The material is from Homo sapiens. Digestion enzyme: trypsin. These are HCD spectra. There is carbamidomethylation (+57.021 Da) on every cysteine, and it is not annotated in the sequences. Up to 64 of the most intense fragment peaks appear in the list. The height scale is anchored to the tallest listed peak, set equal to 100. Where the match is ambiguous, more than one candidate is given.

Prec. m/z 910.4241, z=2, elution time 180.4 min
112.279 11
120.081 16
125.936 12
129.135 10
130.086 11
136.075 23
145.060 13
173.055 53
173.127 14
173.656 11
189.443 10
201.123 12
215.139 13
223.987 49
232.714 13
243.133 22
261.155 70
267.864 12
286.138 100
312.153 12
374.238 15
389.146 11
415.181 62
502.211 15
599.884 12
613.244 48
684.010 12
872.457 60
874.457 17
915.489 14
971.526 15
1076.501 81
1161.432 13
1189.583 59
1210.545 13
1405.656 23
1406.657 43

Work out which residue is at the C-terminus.
Lysine (K)

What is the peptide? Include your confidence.
(+43.01)-EIESEIDSEEELINK
Assignment confidence: 99%

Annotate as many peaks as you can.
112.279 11 ?
120.081 16 ?
125.936 12 ?
129.135 10 ?
130.086 11 y1-NH3+
136.075 23 ?
145.060 13 a1+
173.055 53 b1+
173.127 14 ?
173.656 11 ?
189.443 10 ?
201.123 12 ?
215.139 13 IE-CO internal
223.987 49 ?
232.714 13 ?
243.133 22 IE internal
261.155 70 y2+
267.864 12 ?
286.138 100 b2+
312.153 12 ?
374.238 15 y3+
389.146 11 ?
415.181 62 b3+
502.211 15 b4+
599.884 12 ?
613.244 48 b5-H2O+
684.010 12 ?
872.457 60 ?
874.457 17 ?
915.489 14 ?
971.526 15 ?
1076.501 81 y9+
1161.432 13 ?
1189.583 59 y10+
1210.545 13 ?
1405.656 23 y12+
1406.657 43 ?

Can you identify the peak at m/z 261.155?
For m/z 261.155, the assignment is y2+: the last 2 residues (NK), charge 1+.